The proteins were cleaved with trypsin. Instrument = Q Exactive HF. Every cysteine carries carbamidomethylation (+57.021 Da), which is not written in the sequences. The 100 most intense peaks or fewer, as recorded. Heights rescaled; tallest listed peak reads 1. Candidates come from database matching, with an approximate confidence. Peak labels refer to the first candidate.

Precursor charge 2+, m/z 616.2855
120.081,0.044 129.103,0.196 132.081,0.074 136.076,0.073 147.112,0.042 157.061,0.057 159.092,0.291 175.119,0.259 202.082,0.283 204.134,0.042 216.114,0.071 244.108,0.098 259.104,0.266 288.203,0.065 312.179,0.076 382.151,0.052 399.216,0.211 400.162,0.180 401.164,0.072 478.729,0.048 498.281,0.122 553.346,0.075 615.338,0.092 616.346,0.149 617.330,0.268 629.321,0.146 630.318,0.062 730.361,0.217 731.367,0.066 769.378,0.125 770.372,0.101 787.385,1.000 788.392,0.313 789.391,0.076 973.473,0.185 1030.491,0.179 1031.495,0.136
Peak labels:
- 159.092: imm W
- 175.119: y1+
- 202.082: b2+
- 216.114: internal GW-CO
- 244.108: internal GW
- 259.104: b3+
- 312.179: y2+
- 399.216: y3+
- 478.729: y8-NH3++
- 498.281: y4+
- 629.321: y5+
- 730.361: y6+
- 731.367: y6+ isotope
- 769.378: y7-H2O+
- 787.385: y7+
- 788.392: y7+ isotope
- 789.391: y7+ 2nd isotope
- 973.473: y8+
- 1030.491: y9+
- 1031.495: y9+ isotope
Possible identities:
  SNGWGTMVSHR, 99%
Modifications: none
Monoisotopic mass: 1230.5564 Da
Bonds covered: 9 of 10